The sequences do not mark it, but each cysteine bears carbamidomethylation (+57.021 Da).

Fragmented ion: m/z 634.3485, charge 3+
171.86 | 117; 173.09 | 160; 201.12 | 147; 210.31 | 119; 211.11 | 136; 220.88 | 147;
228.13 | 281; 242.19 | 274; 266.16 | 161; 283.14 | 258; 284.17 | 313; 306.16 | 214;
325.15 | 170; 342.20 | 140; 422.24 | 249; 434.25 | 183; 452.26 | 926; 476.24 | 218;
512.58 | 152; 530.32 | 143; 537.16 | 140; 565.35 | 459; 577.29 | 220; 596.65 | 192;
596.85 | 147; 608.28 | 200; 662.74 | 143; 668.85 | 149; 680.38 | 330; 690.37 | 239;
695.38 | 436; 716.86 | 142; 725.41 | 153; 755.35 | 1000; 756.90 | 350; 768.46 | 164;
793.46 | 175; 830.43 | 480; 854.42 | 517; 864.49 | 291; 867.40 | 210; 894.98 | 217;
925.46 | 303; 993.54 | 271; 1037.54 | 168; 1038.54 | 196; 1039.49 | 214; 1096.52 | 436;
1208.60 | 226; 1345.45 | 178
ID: IKFYNNKEALDIPAHK, probability 99%
Modified residues: none
Theoretical neutral mass: 1900.0207 Da
Intensity explained: 38%
Bond coverage: 9 of 15
From protein: PKD domain containing protein (Fjoh_0604, A5FMD4)
Taxon: Flavobacterium johnsoniae
Measured neutral mass: 1900.024 Da
Residues whose order the peaks leave open: I1-K2, Y4-K7, P13-A14, H15-K16
Peak identities: b2+ = 242.19 | y2-H2O+ = 266.16 | y2+ = 284.17 | int PAH = 306.16 | int LDI = 342.20 | y4-H2O+ = 434.25 | y4+ = 452.26 | y5+ = 565.35 | b11++ = 668.85 | y6+ = 680.38 | y13++ = 756.90 | y7+ = 793.46 | y14++ = 830.43 | y8+ = 864.49 | y9+ = 993.54 | b8+ = 1037.54
Further peaks fit a co-eluting peptide: TAGNAVFTNSMR [z=2] - b2+ = 173.09 | y6+ = 755.35 | y7+ = 854.42 | y8+ = 925.46 | y10+ = 1096.52

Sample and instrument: The sample material stems from Flavobacterium johnsoniae UW101. The sample: strain: UW101; extract: SDS-PAGE gel bands, trypsin digest. Proteins were digested with trypsin. Note that the instrument was Orbitrap Fusion Lumos.